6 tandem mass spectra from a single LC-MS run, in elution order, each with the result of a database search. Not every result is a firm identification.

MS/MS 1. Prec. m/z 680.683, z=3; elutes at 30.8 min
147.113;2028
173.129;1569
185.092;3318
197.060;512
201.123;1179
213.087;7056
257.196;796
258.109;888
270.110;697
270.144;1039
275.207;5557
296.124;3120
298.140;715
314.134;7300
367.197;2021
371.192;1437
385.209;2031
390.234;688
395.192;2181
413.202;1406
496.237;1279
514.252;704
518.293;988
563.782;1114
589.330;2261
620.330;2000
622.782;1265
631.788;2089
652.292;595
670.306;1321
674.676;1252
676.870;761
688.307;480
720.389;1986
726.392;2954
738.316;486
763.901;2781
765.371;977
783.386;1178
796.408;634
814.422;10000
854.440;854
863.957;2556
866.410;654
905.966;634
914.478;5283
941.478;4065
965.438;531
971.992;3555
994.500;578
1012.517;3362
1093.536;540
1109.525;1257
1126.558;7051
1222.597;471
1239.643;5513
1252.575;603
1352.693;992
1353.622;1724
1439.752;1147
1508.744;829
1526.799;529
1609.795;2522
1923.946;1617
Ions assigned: 147.113: y1, 275.207: y2, 390.234: y3, 518.293: y4, 589.330: y5, 726.392: y6, 854.440: y7, 941.478: y8, 1012.517: y9, 1126.558: y10, 563.782: y10^2, 1239.643: y11, 620.330: y11^2, 676.870: y12^2, 1439.752: y13, 720.389: y13^2, 1526.799: y14, 763.901: y14^2, 814.422: y15^2, 863.957: y16^2, 971.992: y18^2, 213.087: b2, 314.134: b3, 413.202: b4, 514.252: b5, 688.307: b7, 914.478: b9, 257.196: y2-H2O, 994.500: y9-H2O, 1109.525: y10-NH3, 905.966: y17-NH3^2, 296.124: b3-H2O, 395.192: b4-H2O, 496.237: b5-H2O, 670.306: b7-H2O, 783.386: b8-H2O, 185.092: a2, 385.209: a4, 674.676: prec-H2O^3, 173.129: internal TV-CO, 201.123: internal TV
Likeliest peptide: PDTVTSSILNASQHAQDKK
Match confidence: near certain, 99%
Alternatives: none found
Calculated mass: 2039.0283 Da
Source protein: Uncharacterized protein (SMACR_06327, A0A8S9A173)

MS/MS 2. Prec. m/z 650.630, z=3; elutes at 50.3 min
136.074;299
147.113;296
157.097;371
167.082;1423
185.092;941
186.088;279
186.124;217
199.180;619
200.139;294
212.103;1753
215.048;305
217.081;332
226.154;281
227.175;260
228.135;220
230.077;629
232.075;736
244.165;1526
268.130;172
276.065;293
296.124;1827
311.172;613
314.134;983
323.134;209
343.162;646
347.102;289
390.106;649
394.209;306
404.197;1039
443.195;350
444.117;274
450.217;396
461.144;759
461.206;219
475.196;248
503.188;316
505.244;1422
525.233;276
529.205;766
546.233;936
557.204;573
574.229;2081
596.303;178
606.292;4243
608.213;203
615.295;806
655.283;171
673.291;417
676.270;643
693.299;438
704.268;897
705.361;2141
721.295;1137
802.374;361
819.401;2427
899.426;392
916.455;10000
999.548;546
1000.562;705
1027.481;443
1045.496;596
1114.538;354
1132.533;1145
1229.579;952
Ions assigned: 147.113: y1, 244.165: y2, 404.197: y3, 505.244: y4, 606.292: y5, 705.361: y6, 819.401: y7, 916.455: y8, 1045.496: y9, 1132.533: y10, 1229.579: y11, 615.295: y11^2, 232.075: b2, 347.102: b3, 461.144: b4, 574.229: b5, 721.295: b6, 226.154: y2-H2O, 802.374: y7-NH3, 899.426: y8-NH3, 450.217: y8-NH3^2, 1027.481: y9-H2O, 444.117: b4-NH3, 557.204: b5-NH3, 704.268: b6-NH3, 546.233: a5, 693.299: a6, 157.097: internal PS-CO, 167.082: internal PS-H2O, 185.092: internal PS, 200.139: internal NI-CO, 212.103: internal PN, 217.081: internal SE, 228.135: internal NI, 230.077: internal N[+0.9840]N, 276.065: internal C[+57.0215]N[+0.9840], 296.124: internal PSE-H2O, 311.172: internal PNV, 314.134: internal PSE, 343.162: internal N[+0.9840]NI, 390.106: internal C[+57.0215]N[+0.9840]N, 461.206: internal FPSE, 503.188: internal C[+57.0215]N[+0.9840]NI, 525.233: internal PSEPN
Likeliest peptide: AC[+57.0215]N[+0.9840]NIFPSEPNVTTC[+57.0215]PK
Match confidence: very likely, 95%
Alternatives: none found
Calculated mass: 1948.8659 Da
Source protein: Uncharacterized protein (SMACR_01839, A0A8S9A0M4)

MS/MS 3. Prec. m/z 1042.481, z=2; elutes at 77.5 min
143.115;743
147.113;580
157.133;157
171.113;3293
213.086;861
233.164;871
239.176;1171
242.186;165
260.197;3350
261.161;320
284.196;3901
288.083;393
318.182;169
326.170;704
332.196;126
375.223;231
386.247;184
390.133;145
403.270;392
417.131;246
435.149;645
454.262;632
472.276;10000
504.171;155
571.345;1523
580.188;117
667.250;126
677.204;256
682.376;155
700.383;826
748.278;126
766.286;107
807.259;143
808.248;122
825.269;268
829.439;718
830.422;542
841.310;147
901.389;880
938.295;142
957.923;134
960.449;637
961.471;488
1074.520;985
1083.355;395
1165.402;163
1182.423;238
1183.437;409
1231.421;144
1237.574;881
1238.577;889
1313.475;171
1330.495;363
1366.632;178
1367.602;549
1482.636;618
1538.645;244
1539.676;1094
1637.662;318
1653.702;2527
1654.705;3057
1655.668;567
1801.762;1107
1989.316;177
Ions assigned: 147.113: y1, 260.197: y2, 375.223: y3, 472.276: y4, 571.345: y5, 700.383: y6, 829.439: y7, 1074.520: y9, 1237.574: y10, 1366.632: y11, 1538.645: y13, 1653.702: y14, 171.113: b2, 284.196: b3, 242.186: y2-H2O, 454.262: y4-H2O, 682.376: y6-H2O, 143.115: a2, 213.086: internal PD, 233.164: internal LF-CO, 261.161: internal LF, 288.083: internal N[+0.9840]GD, 326.170: internal EVP, 332.196: internal ALF, 390.133: internal MEE, 435.149: internal FN[+0.9840]GD, 1238.577: y10 isotope, 1654.705: y14 isotope
Likeliest peptide: VALFN[+0.9840]GDEYNMEEVPDLK
Match confidence: long shot, 30%
Alternatives: VALFNGDEYN[+0.9840]MEEVPDLK [long shot, 15%]; other [toss-up, 55%]
The peaks do not settle the modification site.

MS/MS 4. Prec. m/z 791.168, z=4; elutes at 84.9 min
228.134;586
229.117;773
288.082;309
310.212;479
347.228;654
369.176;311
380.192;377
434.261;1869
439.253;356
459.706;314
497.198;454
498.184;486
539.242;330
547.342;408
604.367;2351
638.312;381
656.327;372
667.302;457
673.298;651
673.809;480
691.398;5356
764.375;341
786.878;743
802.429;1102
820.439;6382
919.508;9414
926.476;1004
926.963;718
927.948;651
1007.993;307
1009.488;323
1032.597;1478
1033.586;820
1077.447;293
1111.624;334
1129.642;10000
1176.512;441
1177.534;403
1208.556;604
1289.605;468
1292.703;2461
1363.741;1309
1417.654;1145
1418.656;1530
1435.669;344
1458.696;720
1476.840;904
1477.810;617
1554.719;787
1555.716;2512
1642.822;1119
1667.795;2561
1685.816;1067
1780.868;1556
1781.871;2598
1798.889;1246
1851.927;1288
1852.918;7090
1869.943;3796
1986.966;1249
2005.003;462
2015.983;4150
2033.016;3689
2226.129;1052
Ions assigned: 347.228: y3, 434.261: y4, 547.342: y5, 604.367: y6, 691.398: y7, 820.439: y8, 919.508: y9, 1032.597: y10, 1129.642: y11, 1292.703: y12, 1363.741: y13, 1476.840: y14, 228.134: b2, 1435.669: b14, 786.878: b15^2, 1685.816: b16, 1798.889: b17, 1869.943: b18, 2033.016: b19, 802.429: y8-H2O, 1111.624: y11-H2O, 497.198: b5-H2O, 498.184: b5-NH3, 667.302: b7-H2O, 459.706: b9-H2O^2, 1077.447: b11-NH3, 539.242: b11-NH3^2, 1176.512: b12-NH3, 1289.605: b13-NH3, 1417.654: b14-H2O, 1418.656: b14-NH3, 1554.719: b15-H2O, 1555.716: b15-NH3, 1667.795: b16-H2O, 1780.868: b17-H2O, 1781.871: b17-NH3, 1851.927: b18-H2O, 1852.918: b18-NH3, 926.476: b18-H2O^2, 926.963: b18-NH3^2, 2015.983: b19-NH3, 1007.993: b19-H2O^2, 2226.129: b21-NH3, 2005.003: a19, 229.117: internal VE, 288.082: internal N[+0.9840]GD, 310.212: internal PIV, 380.192: internal IEH, 439.253: internal PIVE
Likeliest peptide: QVN[+0.9840]GDVAHNSAVIEHLLAYPIVESGISTVK
Match confidence: near certain, 98%
Alternatives: none found
Calculated mass: 3160.6404 Da
Source protein: CAP20 protein (SMACR_08248, A0A8S8ZSI2)

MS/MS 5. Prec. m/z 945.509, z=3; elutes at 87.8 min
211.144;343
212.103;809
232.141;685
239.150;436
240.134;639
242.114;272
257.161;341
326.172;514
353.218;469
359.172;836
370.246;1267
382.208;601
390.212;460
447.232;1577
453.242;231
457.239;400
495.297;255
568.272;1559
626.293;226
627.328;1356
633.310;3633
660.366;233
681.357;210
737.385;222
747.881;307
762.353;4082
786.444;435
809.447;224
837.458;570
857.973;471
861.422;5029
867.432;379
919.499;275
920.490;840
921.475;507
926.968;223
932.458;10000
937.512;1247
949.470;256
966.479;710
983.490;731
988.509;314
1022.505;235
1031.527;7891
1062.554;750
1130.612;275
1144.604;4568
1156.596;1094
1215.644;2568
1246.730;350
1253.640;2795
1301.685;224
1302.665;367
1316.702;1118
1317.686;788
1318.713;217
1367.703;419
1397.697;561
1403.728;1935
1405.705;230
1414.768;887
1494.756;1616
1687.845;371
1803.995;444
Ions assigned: 390.212: y3, 447.232: y4, 633.310: y5, 762.353: y6, 861.422: y7, 932.458: y8, 1031.527: y9, 1144.604: y10, 1215.644: y11, 1316.702: y12, 1403.728: y13, 257.161: b2, 370.246: b3, 809.447: b8, 937.512: b9, 1318.713: b13, 1803.995: b18, 239.150: b2-H2O, 240.134: b2-NH3, 353.218: b3-NH3, 919.499: b9-H2O, 920.490: b9-NH3, 1130.612: b11-NH3, 1301.685: b13-NH3, 1414.768: b14-NH3, 211.144: internal LP, 326.172: internal PLN[+0.9840], 382.208: internal PLGN, 568.272: internal PLN[+0.9840]GGQ
Likeliest peptide: QKLPLN[+0.9840]GGQPLGNLSTALVAVEWGSQR
Match confidence: very likely, 90%
Alternatives: none found
Calculated mass: 2833.5086 Da
Source protein: Inositol-1-monophosphatase (SMACR_00999, A0A8S8ZN28)

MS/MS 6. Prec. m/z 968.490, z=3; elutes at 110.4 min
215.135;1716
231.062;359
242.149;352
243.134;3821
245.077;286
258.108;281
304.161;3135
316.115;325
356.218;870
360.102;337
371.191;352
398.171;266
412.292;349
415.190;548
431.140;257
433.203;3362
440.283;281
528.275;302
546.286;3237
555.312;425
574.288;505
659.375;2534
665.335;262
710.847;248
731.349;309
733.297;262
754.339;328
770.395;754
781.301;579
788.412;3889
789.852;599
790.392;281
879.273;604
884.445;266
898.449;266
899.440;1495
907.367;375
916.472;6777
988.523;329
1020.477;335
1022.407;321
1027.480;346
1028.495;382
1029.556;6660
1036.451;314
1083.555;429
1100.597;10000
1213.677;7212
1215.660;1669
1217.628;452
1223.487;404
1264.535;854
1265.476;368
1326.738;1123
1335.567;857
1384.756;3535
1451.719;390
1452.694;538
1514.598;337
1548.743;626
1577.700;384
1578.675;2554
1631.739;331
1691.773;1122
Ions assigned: 304.161: y2, 433.203: y3, 546.286: y4, 659.375: y5, 788.412: y6, 916.472: y7, 1029.556: y8, 1100.597: y9, 1213.677: y10, 243.134: b2, 356.218: b3, 528.275: b5, 770.395: b7, 574.288: b10^2, 1577.700: b14, 415.190: y3-H2O, 898.449: y7-H2O, 899.440: y7-NH3, 1083.555: y9-NH3, 231.062: internal DD, 242.149: internal LQ, 245.077: internal ED, 258.108: internal QE, 316.115: internal DEA, 360.102: internal EDD, 371.191: internal LQE, 431.140: internal DDEA
Likeliest peptide: IELN[+0.9840]GNKFTEDDEAIIALQELLEER
Match confidence: toss-up, 55%
Alternatives: IELNGN[+0.9840]KFTEDDEAIIALQELLEER [long shot, 5%]; other [toss-up, 40%]
The peaks do not settle the modification site.

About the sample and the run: The sample material stems from Sordaria macrospora. Sample conditions: strain: R19027 (wild type); genotype: wild type; genome: PRJNA391581; material: mycelium; time: 7 days; medium: BMM liquid medium; method: trypsin digestion, pH 8. Protease: trypsin.